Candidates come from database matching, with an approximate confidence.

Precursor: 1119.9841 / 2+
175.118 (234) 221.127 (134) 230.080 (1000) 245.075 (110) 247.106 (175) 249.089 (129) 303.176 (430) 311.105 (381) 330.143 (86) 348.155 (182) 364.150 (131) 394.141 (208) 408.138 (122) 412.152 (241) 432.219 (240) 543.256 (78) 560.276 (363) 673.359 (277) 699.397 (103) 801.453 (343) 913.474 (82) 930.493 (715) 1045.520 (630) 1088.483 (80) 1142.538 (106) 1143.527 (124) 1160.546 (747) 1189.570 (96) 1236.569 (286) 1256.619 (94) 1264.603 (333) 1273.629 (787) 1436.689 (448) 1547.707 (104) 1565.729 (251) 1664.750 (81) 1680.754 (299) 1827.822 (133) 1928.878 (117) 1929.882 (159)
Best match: YM(+15.99)TFDEYLDDEKIQEQR
Chance of being right: 99%
PTMs: oxidation on M2; Molecular formula: C97H143N23O36S; Monoisotopic mass: 2237.9787 Da; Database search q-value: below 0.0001; Organism: Flavobacterium johnsoniae; Precursor neutral mass: 2237.954 Da; Residues the ladder does not order: Y1-M2
Ions assigned:
mz,ion
175.118,y(1)
303.176,y(2)
432.219,y(3)
560.276,y(4)
673.359,y(5)
801.453,y(6)
930.493,y(7)
1045.520,y(8)
1160.546,y(9)
1273.629,y(10)
1436.689,y(11)
1565.729,y(12)
1680.754,y(13)
1827.822,y(14)
1928.878,y(15)
311.105,b(2)
412.152,b(3)
913.474,y(7)-NH3
1142.538,y(9)-H2O
1143.527,y(9)-NH3
247.106,b(2)-CH4SO
348.155,b(3)-CH4SO
394.141,b(3)-H2O
245.075,internal-DE
249.089,internal-M(+15.99)T
364.150,internal-TFD
408.138,internal-DEY
1929.882,y(15) 13C

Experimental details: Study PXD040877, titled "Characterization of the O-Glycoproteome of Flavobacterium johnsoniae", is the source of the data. The biological source of the sample is Flavobacterium johnsoniae UW101. Sample details: strain: UW101; material: soluble fraction; extract: SDS-PAGE gel bands, trypsin digest. Digestion of the proteins employed trypsin. Data acquired on Orbitrap Fusion Lumos.